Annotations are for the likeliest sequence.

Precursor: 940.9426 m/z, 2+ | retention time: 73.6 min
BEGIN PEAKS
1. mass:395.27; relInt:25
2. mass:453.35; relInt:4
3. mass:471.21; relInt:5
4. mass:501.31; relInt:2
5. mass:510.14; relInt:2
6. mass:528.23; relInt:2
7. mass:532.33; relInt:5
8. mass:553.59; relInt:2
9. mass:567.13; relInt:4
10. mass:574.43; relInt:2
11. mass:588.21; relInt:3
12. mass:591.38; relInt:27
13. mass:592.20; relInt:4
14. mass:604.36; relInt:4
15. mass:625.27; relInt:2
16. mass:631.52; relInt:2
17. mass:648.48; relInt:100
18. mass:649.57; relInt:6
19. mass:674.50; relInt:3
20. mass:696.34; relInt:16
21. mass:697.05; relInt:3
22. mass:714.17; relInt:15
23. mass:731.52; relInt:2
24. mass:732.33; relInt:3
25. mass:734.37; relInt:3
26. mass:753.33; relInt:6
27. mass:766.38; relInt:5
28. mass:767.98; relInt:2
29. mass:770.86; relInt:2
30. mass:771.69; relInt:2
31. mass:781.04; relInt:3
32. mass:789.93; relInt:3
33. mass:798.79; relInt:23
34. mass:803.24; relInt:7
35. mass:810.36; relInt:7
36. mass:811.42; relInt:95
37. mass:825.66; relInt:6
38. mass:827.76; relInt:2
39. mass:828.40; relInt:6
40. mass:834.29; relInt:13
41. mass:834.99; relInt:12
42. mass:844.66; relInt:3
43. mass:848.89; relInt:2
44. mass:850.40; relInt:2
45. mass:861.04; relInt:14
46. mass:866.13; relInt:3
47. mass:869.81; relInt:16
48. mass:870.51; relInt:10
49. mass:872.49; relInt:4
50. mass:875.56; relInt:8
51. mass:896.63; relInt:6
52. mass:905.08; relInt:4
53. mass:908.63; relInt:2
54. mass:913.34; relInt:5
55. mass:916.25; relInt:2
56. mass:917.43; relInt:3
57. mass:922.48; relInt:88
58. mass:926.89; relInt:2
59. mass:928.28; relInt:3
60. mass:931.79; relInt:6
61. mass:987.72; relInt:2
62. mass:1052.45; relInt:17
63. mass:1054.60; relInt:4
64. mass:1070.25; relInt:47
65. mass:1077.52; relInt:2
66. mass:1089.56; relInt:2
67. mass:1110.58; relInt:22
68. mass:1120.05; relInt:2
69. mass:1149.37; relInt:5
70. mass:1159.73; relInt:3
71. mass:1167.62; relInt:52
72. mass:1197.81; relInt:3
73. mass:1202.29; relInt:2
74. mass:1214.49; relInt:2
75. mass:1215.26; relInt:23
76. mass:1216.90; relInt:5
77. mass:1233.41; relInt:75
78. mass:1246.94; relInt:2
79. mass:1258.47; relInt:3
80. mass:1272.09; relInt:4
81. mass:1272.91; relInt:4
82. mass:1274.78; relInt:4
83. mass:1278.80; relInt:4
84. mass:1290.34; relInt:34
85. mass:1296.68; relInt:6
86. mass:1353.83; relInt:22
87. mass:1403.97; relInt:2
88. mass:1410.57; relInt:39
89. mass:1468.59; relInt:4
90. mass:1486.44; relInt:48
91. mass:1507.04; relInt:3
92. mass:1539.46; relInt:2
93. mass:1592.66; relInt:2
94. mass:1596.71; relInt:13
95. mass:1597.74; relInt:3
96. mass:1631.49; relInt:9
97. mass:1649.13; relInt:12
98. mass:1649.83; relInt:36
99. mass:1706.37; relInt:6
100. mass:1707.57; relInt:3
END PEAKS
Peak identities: y3 at 395.27 | b6-H2O at 453.35 | b6 at 471.21 | b7-H2O at 510.14 | b7 at 528.23 | b8-H2O at 567.13 | y5 at 591.38 | y5 isotope at 592.20 | y6 at 648.48 | y6 isotope at 649.57 | b9-H2O at 696.34 | b9 at 714.17 | b10-H2O at 753.33 | y16++ at 798.79 | b11-H2O at 810.36 | y7 at 811.42 | b11 at 828.40 | y17++ at 834.29 | y18-H2O++ at 861.04 | y18++ at 869.81 | y8-H2O at 922.48 | b13-H2O at 1052.45 | b13 at 1070.25 | y10 at 1110.58 | y11 at 1167.62 | b14 at 1233.41 | b15 at 1290.34 | y12 at 1296.68 | y13 at 1353.83 | y14 at 1410.57 | b17-H2O at 1468.59 | b17 at 1486.44 | y16 at 1596.71 | y16 isotope at 1597.74 | b18 at 1649.83
Peptide matches:
1. AAAAGEGGEGGIEYGPVYGR (high)
Modified residues: none
Chemical formula: C81H121N23O29
Theoretical neutral mass: 1879.8701 Da
Share of listed intensity explained: 77%
Bond coverage: 14 of 19
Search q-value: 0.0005
Taxon: Nephila pilipes
Observed mass: 1879.871 Da
Residues the ladder does not order: G5-E6, I12-E13, P16-V17, G19-R20

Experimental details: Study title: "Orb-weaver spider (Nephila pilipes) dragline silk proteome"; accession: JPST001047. The origin of the sample is Nephila pilipes. Sample conditions: material: dragline silk. The protein sample was treated with trypsin for digestion. Acquired on LTQ Orbitrap. MS2 resolution: low (0.5 m/z tolerance).